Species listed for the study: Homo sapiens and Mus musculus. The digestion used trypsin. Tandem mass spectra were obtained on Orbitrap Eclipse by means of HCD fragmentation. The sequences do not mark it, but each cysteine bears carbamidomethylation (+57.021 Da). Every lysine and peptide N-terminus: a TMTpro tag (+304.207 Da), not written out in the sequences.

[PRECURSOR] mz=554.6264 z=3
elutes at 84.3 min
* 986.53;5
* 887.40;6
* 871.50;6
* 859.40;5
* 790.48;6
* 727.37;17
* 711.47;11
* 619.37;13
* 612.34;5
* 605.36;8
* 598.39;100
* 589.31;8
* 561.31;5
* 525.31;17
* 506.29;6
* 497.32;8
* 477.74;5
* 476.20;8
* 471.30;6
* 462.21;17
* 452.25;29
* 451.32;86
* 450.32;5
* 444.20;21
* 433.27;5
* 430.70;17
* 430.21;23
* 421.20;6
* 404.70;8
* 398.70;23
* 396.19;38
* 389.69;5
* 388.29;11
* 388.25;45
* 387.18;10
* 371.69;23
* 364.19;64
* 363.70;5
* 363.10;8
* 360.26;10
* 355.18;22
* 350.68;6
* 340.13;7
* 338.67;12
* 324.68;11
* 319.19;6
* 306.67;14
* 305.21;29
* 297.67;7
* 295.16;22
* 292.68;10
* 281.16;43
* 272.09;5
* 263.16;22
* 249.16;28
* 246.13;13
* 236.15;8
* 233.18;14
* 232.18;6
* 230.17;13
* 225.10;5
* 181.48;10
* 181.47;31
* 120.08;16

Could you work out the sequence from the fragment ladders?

The precursor's neutral mass is 1660.857 Da, given m/z 554.6264 and charge 3+.

y series, C-terminal residue first, counted from water plus a proton (19.018):
y1 451.32: +432.30 = K(+304.21)
y2 598.39: +147.07 = F
y3 711.47: +113.08 = L/I
y4 871.50: +160.03 = C(+57.02)
y5 986.53: +115.03 = D
Remaining mass between the last y ion and MH+: 675.33 = a stretch that the mass alone does not identify

b ladder from the N-terminus, baseline proton = 1.007:
b1 452.25: +451.24 = M(+15.99) with the terminal +304.21
b2 589.31: +137.06 = H

Across the two ladders, b 589.31 to the complement of y 986.53: 87.03 = S

It matches M(+15.99)HSDCIFK, which is 1660.856 Da by calculation. The masses do not tell L from I, so that choice is not read from the ladders.

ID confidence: 99%
Peaks accounted for: immonium F 120.08; b2^2 295.16; intact tag 305.21; b3^2 338.67; HSD internal 340.13; SDC internal 363.10; b4-18^2 387.18; b4^2 396.19; y1 451.32; b1 452.25; b5^2 476.20; b2-64 525.31; a2 561.31; b2 589.31; y2 598.39; b3-64 612.34; y3 711.47; b4-64 727.37; y4 871.50; b5-64 887.40; y5 986.53